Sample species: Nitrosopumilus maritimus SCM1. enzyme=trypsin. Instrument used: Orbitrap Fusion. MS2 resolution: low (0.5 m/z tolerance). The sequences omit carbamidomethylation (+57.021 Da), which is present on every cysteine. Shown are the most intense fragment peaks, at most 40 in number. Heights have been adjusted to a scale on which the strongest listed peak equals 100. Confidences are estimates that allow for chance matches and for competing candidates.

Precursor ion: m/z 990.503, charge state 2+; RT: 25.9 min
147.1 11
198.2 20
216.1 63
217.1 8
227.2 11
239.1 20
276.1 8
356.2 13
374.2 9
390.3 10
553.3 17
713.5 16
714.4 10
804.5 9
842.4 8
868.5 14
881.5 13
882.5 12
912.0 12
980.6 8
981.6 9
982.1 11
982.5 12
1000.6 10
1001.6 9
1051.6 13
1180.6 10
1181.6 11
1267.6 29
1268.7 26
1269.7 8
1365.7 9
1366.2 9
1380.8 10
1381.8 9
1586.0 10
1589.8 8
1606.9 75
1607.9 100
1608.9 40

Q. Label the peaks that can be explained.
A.
y1 147.1
y2 276.1
y3 390.3
y4 553.3
y7 881.5
y8 980.6
y9 1051.6
y10 1180.6
y11 1267.6
y12 1380.8
y14 1606.9
b4 374.2
b7 713.5
b10 1000.6
y14-NH3 1589.8
b4-H2O 356.2
b10-H2O 982.5
precursor-H2O 2+ 981.6
b7 isotope 714.4
y11 isotope 1268.7
y12 isotope 1381.8

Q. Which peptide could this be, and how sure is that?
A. {"SASKPEISEAVNTLYNEK": "99%"}

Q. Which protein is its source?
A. Large ribosomal subunit protein uL23 (rpl23, A9A5J2), residues 36 to 53.

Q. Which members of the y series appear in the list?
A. y1, y2, y3, y4, y7, y8, y9, y10, y11, y12 and y14.